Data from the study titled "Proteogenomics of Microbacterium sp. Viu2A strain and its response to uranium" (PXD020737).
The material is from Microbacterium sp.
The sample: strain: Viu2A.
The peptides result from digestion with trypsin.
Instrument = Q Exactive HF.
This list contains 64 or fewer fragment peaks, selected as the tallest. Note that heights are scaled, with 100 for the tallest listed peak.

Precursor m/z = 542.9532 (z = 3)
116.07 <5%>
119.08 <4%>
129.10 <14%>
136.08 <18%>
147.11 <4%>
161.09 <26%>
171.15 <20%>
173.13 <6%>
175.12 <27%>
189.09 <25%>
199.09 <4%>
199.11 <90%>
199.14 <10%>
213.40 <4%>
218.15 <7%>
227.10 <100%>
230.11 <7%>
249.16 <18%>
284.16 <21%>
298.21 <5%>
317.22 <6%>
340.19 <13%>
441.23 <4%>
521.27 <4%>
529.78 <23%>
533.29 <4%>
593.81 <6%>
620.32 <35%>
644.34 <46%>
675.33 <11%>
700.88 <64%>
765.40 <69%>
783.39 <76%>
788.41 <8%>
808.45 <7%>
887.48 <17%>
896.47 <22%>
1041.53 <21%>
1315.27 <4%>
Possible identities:
1. PELTQPTGREETLR - 0.90
Chemical formula: C68H115N21O25 | Error: +0.3 ppm | Intensity explained: 55% | Bonds covered: 6 of 13 | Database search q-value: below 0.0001 | Order taken from the database: P6-L13
Annotated peaks: y(1)+ = 175.12, y(9)++ = 529.78, y(10)++ = 593.81, y(11)++ = 644.34, y(12)++ = 700.88, y(13)++ = 765.40, b(2)+ = 227.10, b(3)+ = 340.19, b(4)+ = 441.23, y(9)-NH3+ = 1041.53, y(9)-NH3++ = 521.27, a(2)+ = 199.11, internal TQ = 230.11
Probably co-isolated: TSIYSTDVAK, 2+, precursor 542.78. Ions: y(1)+ = 147.11, b(2)+ = 189.09, y(2)+ = 218.15, y(3)+ = 317.22, y(5)+ = 533.29, y(6)+ = 620.32, y(7)+ = 783.39, y(8)+ = 896.47